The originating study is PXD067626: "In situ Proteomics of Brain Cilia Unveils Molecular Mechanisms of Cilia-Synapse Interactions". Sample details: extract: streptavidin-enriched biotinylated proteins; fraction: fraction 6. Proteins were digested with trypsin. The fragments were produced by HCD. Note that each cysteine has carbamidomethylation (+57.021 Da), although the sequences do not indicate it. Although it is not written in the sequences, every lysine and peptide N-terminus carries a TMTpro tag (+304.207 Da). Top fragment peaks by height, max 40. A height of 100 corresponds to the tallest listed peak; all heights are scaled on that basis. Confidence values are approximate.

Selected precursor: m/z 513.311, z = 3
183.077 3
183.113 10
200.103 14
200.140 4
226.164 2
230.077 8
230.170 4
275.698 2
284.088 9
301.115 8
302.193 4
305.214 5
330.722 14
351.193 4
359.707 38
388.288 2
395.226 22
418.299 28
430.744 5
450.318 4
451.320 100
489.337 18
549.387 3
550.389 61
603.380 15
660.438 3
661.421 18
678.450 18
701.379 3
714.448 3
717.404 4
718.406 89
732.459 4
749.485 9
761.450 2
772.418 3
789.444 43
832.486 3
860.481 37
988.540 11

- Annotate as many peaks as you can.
  451.32 is y1, 718.41 is b4, 550.39 is y2, 789.44 is b5, 860.48 is b6, 418.30 is b1, 678.45 is y3, 489.34 is b2, 661.42 is y3-NH3, 603.38 is b3, 200.10 is int. AQ, 988.54 is b7, 749.49 is y4, 230.08 is int. ND, 301.12 is int. AND, 305.21 is whole tag, 732.46 is y4-NH3, 832.49 is a6, 660.44 is y3-H2O, 701.38 is b4-NH3, 772.42 is b5-NH3, 761.45 is a5, 275.70 is y2++, 226.16 is y1++

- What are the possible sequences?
  LANDAAQVK
Confidence in the match: 99%

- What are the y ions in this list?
  y1, y2, y3 and y4.

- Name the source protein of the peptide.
  ATP-dependent translocase ABCB1 (Abcb1a, P21447), residues 814 to 822.